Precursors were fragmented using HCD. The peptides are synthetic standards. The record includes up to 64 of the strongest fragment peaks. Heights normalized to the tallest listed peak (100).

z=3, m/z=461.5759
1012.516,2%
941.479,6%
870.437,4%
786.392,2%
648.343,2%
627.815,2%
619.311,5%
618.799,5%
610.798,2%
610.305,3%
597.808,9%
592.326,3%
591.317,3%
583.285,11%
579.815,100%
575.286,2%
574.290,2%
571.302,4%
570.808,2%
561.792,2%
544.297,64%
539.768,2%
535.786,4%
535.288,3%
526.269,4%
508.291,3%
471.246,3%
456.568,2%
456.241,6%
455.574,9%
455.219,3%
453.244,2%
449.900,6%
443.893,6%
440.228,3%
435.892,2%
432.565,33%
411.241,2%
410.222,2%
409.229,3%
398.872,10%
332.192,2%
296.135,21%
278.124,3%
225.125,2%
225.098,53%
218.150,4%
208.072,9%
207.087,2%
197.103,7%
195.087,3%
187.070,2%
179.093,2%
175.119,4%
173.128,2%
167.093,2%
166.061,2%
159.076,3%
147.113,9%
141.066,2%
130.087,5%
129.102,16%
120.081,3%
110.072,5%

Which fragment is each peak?
y1 = 147.113; y2 = 218.150; y3 = 332.192; y10^2 = 544.297; y11^2 = 579.815; y12^2 = 648.343; y12^3 = 432.565; b2 = 225.098; b3 = 296.135; b10^2 = 526.269; b11^2 = 583.285; y1-H2O = 129.102; y1-NH3 = 130.087; y10-H2O^2 = 535.288; y10-NH3^2 = 535.786; y11-H2O^2 = 570.808; y11-NH3^2 = 571.302; b2-H2O = 207.087; b3-H2O = 278.124; a2 = 197.103; parent-H2O^3 = 455.574; immonium H = 110.072

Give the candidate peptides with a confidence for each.
SHAPQSRSSLNAK [0.99]